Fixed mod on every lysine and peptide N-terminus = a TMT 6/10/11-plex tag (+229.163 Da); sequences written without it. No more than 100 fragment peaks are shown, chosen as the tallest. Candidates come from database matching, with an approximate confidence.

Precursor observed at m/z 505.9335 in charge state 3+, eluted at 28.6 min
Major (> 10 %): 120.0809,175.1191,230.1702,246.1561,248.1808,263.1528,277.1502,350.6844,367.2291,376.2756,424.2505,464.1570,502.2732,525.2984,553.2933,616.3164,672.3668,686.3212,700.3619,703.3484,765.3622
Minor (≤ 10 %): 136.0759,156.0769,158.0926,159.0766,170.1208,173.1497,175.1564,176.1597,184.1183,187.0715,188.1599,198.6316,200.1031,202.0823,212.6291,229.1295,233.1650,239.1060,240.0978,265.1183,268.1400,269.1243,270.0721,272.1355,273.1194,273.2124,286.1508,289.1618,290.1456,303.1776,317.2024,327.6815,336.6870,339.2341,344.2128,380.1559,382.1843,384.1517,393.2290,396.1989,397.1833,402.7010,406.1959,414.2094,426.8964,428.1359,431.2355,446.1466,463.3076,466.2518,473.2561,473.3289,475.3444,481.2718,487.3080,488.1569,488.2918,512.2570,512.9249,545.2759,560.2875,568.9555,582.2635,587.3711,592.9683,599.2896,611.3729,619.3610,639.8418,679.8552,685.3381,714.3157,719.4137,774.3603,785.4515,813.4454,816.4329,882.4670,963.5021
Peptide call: HGEFISNAQQR
Est. probability: 99%
PTMs: only the fixed ones; Calculated monoisotopic mass: 1514.7793 Da; Mass error: -0.4 ppm; Share of listed intensity explained: 65%; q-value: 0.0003; Source protein: Phosphopantothenoylcysteine synthetase, isoform C (Ppcs, E2QD26); Residues: 302-312; Order taken from the database: none
Peak identities: 120.0809 is imm F, 158.0926 is y1-NH3, 159.0766 is int GE-CO, 175.1191 is y1, 184.1183 is b1^2, 187.0715 is int GE, 200.1031 is int AQ, 202.0823 is int SN, 212.6291 is b2^2, 230.1702 is cleaved tag, 273.1194 is int SNA, 277.1502 is b3^2, 286.1508 is y2-NH3, 303.1776 is y2, 339.2341 is a1, 350.6844 is b4^2, 367.2291 is b1, 414.2094 is y3-NH3, 424.2505 is b2, 431.2355 is y3, 502.2732 is y4, 525.2984 is a3, 553.2933 is b3, 599.2896 is y5-NH3, 616.3164 is y5, 672.3668 is a4, 685.3381 is y6-H2O, 686.3212 is y6-NH3, 700.3619 is b4, 703.3484 is y6, 785.4515 is a5, 813.4454 is b5, 816.4329 is y7, 882.4670 is b6-H2O, 963.5021 is y8

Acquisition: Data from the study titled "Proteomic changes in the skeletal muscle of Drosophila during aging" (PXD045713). The sample derives from Drosophila melanogaster. Sample details: run type: fraction series; strain: w1118; material: thorax (skeletal muscle), male; mixed conditions: age 1 week and 8 weeks; fraction: 13. The digest was prepared with trypsin. Acquired on Orbitrap Fusion with HCD.